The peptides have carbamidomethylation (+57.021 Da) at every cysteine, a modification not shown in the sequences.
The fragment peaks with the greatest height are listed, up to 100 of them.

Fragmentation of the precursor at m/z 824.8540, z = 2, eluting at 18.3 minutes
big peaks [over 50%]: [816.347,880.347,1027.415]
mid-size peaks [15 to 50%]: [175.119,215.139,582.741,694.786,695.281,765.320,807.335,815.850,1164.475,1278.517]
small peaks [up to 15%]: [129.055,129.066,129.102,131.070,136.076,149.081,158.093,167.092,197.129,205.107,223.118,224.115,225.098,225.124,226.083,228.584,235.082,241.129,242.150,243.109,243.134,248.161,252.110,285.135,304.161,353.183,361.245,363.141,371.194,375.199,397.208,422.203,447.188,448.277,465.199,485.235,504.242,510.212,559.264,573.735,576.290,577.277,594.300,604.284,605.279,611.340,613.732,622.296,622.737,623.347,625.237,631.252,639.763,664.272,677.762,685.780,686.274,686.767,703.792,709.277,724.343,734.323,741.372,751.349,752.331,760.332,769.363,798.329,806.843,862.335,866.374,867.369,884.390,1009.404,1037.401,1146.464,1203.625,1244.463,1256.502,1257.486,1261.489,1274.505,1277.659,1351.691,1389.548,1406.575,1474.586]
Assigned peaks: y1-NH3+ (158.093) | y1+ (175.119) | a2+ (215.139) | int. NH-CO (224.115) | b2-H2O+ (225.124) | int. IQ (242.150) | int. QN (243.109) | b2+ (243.134) | int. NH (252.110) | int. HF (285.135) | y2+ (304.161) | b3-H2O+ (353.183) | b3+ (371.194) | y3+ (375.199) | b4+ (485.235) | y4+ (504.242) | y9-H2O++ (573.735) | y9++ (582.741) | a5+ (594.300) | b5-H2O+ (604.284) | b5+ (622.296) | y10-NH3++ (631.252) | y10++ (639.763) | y5+ (664.272) | y11-H2O++ (694.786) | y11-NH3++ (695.281) | y11++ (703.792) | a6+ (741.372) | b6-H2O+ (751.349) | b6-NH3+ (752.331) | y12++ (760.332) | y6+ (765.320) | b6+ (769.363) | p-H2O++ (815.850) | p-NH3++ (816.347) | y7-H2O+ (862.335) | b7-H2O+ (866.374) | b7-NH3+ (867.369) | y7+ (880.347) | b7+ (884.390) | y8-H2O+ (1009.404) | y8+ (1027.415) | y9-H2O+ (1146.464) | y9+ (1164.475) | b10-H2O+ (1256.502) | b10-NH3+ (1257.486) | y10-NH3+ (1261.489) | b10+ (1274.505) | y10+ (1278.517) | y11-NH3+ (1389.548) | y11+ (1406.575) | b12+ (1474.586)
Likeliest peptide: EIQNHFDTCEAER (99%)
Formula: C67H101N21O26S
Error: -0.8 ppm
Matched intensity: 78%
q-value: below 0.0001

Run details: Origin (species): Homo sapiens. Conditions of this sample: material: stress granule immunoprecipitate; genotype: FUS wild type; treatment: anti-GFP pull-down (GFP-G3BP1); stress: sodium arsenite 0.5 mM. The digestion used trypsin. For these measurements the instrument was Orbitrap Exploris 480 and fragmentation was done by HCD.